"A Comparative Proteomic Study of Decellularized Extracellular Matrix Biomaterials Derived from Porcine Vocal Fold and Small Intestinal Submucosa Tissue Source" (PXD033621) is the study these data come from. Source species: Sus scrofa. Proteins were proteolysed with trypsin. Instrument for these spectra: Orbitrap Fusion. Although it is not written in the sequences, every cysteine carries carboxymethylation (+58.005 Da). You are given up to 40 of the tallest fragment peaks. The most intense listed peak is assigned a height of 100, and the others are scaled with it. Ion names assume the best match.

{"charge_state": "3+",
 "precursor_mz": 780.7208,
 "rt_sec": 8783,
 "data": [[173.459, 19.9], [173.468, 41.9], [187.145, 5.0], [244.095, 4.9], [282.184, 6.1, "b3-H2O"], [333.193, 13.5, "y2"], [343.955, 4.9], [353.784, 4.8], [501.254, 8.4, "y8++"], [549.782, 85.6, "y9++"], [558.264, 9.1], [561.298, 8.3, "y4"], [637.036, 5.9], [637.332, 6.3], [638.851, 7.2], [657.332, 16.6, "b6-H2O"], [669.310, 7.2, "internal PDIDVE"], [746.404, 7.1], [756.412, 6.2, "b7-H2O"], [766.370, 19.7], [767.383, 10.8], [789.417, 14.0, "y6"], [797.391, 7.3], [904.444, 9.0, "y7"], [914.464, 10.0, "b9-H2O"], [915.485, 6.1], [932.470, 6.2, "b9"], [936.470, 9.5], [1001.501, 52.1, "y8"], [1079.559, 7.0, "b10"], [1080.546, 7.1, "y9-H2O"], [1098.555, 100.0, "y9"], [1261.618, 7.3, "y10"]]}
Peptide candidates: {"VSITCLVTGFYPPDIDVEWK": "90%"}
Chemical formula: C109H162N22O33S | Monoisotopic mass: 2339.1395 Da | Intensity explained: 68% | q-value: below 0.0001 | Observed mass: 2339.141 Da | Residues the ladder does not order: V1-G9, I15-D16, V17-E18, W19-K20